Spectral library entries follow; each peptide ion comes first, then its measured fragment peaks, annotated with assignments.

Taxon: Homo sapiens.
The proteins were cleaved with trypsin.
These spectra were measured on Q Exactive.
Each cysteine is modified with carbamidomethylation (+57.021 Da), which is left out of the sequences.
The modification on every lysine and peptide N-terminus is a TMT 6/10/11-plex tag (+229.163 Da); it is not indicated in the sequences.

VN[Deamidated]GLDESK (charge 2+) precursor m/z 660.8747
[110.0711, 39]
[112.0865, 16]
[116.0701, 15]
[120.0804, 27]
[133.0427, 15]
[136.0753, 22]
[143.1174, 15]
[158.0916, 26]
[173.1280, 14]
[175.1189, 89]
[175.1563, 47]
[176.1596, 71]
[188.1595, 152]
[201.1232, 13]
[213.0869, 16]
[229.1663, 24]
[230.1699, 1000] (intact tag)
[248.1805, 46]
[273.2116, 15]
[287.0809, 14]
[301.2074, 19]
[301.2433, 211] (a1)
[305.1818, 16]
[313.2431, 17]
[329.2381, 197] (b1)
[330.2697, 14]
[346.2654, 26]
[347.2490, 82]
[372.2806, 67]
[375.1984, 18]
[376.2009, 24]
[376.2754, 124] (y1)
[444.2649, 709] (b2)
[459.2388, 14]
[463.3068, 139] (y2)
[472.2701, 13]
[501.2871, 36] (b3)
[574.3401, 26] (y3-H2O)
[592.3497, 164] (y3)
[614.3700, 24] (b4)
[687.8680, 13]
[707.3737, 60] (y4)
[719.3564, 13]
[720.3543, 39]
[729.3969, 84] (b5)
[752.3189, 62]
[820.4626, 24] (y5)
[830.4430, 20] (a6)
[834.3841, 14]
[835.3820, 23]
[851.3787, 14]
[858.4410, 24] (b6)
[877.4807, 320] (y6)
[934.4451, 15]
[945.4662, 33] (b7)
[963.4787, 13]
[974.4981, 18] (y7-H2O)
[975.4820, 18] (y7-NH3)
[992.5075, 134] (y7)
[1091.5779, 28]
[1145.5989, 24]
[1162.6191, 66]
[1163.6202, 108]
[1164.6091, 33]
Certainty: high, 99%

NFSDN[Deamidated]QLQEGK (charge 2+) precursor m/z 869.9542
[110.0706, 35]
[120.0806, 38] (imm F)
[158.1353, 20]
[175.1183, 28]
[175.1560, 75]
[176.1591, 106]
[188.1592, 165]
[198.0758, 78]
[229.1663, 34]
[230.1696, 1000] (intact tag)
[242.1491, 22] (internal-QL)
[244.0919, 24] (internal-N[Deamidated]Q)
[247.1964, 49]
[248.1800, 22]
[273.2113, 41]
[316.2173, 136] (a1)
[317.2016, 34]
[344.2121, 422] (b1)
[365.2377, 22]
[376.2743, 191] (y1)
[393.2321, 41]
[433.2961, 363] (y2)
[463.2846, 167] (a2)
[491.2802, 157] (b2)
[492.3002, 25]
[544.3276, 36] (y3-H2O)
[550.3181, 30] (a3)
[559.3558, 24]
[560.3589, 189]
[562.3381, 177] (y3)
[572.3979, 27]
[578.3123, 115] (b3)
[596.3240, 26]
[621.3530, 44]
[646.3515, 19]
[672.3871, 31] (y4-H2O)
[673.3695, 61] (y4-NH3)
[675.3290, 22] (b4-H2O)
[676.3120, 38] (b4-NH3)
[690.3963, 129] (y4)
[693.3384, 458] (b4)
[694.3287, 38]
[710.3653, 24]
[711.3483, 146]
[736.3817, 44]
[770.4946, 61]
[791.3374, 57] (b5-NH3)
[803.4801, 138] (y5)
[808.3646, 528] (b5)
[908.4280, 26] (a6)
[913.5257, 60] (y6-H2O)
[914.5112, 130] (y6-NH3)
[931.5376, 246] (y6)
[936.4239, 135] (b6)
[957.5180, 22]
[1000.5611, 28]
[1046.5640, 99] (y7)
[1049.5073, 42] (b7)
[1161.5968, 34] (y8)
[1248.6267, 29] (y9)
[1306.6023, 19] (b9)
[1395.6852, 23] (y10)
[1580.7655, 31]
[1581.7672, 45]
Certainty: high, 99%

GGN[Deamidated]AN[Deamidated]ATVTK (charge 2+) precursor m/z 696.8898
[110.0710, 117]
[113.0704, 59]
[136.0752, 35]
[141.0652, 70]
[159.0759, 69]
[169.0607, 29]
[175.1186, 92]
[175.1556, 68]
[176.1595, 97]
[188.1593, 206]
[198.0868, 52]
[216.0973, 36]
[230.1697, 1000] (intact tag)
[248.1798, 39]
[259.1964, 49] (a1)
[270.1078, 32]
[287.1907, 102] (b1)
[301.2069, 47]
[313.6760, 36]
[316.2177, 46] (a2)
[331.2172, 43]
[344.2128, 56] (b2)
[359.2124, 60]
[362.2228, 166]
[372.2431, 82]
[376.2747, 389] (y1)
[387.2538, 127]
[443.2807, 63]
[447.3130, 64]
[459.2389, 768] (b3)
[460.2731, 29]
[477.3228, 146] (y2)
[489.3604, 30]
[500.3034, 50]
[504.3331, 187]
[523.3130, 96]
[530.2762, 81] (b4)
[548.2863, 35]
[559.3407, 44]
[576.3923, 55] (y3)
[587.3359, 67]
[600.3572, 32]
[626.3459, 32]
[633.3743, 37]
[644.3585, 131]
[645.3037, 202] (b5)
[677.4387, 54] (y4)
[687.4031, 40]
[701.4037, 30]
[715.3927, 123]
[716.3389, 38] (b6)
[717.3461, 43]
[720.4103, 62]
[748.4746, 198] (y5)
[772.4172, 58]
[833.3819, 29]
[863.5007, 31] (y6)
[864.5062, 59]
[934.5414, 78] (y7)
[935.5416, 131]
[1045.6185, 135]
[1218.6327, 34]
[1235.6564, 69]
[1236.6519, 106]
Certainty: high, 99%

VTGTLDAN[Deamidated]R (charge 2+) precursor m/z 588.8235
[110.0711, 103]
[112.0867, 65] (imm R-NH3)
[115.0865, 50]
[116.0705, 63]
[120.0806, 86]
[136.0756, 21]
[158.0921, 116] (y1-NH3)
[159.0759, 33]
[175.1186, 411] (y1)
[175.1559, 44]
[176.1028, 30]
[176.1593, 87]
[188.1592, 171]
[199.0710, 23]
[199.1186, 36]
[201.0979, 76]
[212.1026, 26]
[229.1662, 26]
[230.1130, 26]
[230.1697, 1000] (intact tag)
[244.1397, 44]
[248.1803, 26]
[255.1081, 26]
[260.1234, 22] (internal-TGT)
[272.1344, 53] (y2-H2O)
[273.1190, 71] (y2-NH3)
[273.2119, 66]
[290.1454, 95] (y2)
[301.2069, 42]
[301.2428, 136] (a1)
[315.2586, 67]
[329.2379, 114] (b1)
[331.2172, 25]
[343.2535, 100]
[344.1564, 41] (y3-NH3)
[345.1955, 23]
[359.2118, 45]
[361.1821, 297] (y3)
[376.2750, 137]
[386.2585, 23]
[430.2502, 48]
[430.2800, 41]
[433.2959, 48]
[442.3212, 24]
[446.2442, 37]
[447.3115, 41]
[463.3060, 28]
[471.3116, 29]
[487.2699, 25]
[487.3054, 43] (b3)
[505.3163, 27]
[534.3445, 43]
[544.3275, 26]
[560.3611, 42]
[701.4350, 21] (b5)
[705.3954, 27]
[744.4779, 43]
[801.4285, 21]
[816.4647, 142] (b6)
[848.4084, 36] (y8)
[947.5255, 24]
[1002.5288, 22] (b8)
[1018.5612, 85]
[1019.5594, 129]
Certainty: high, 99%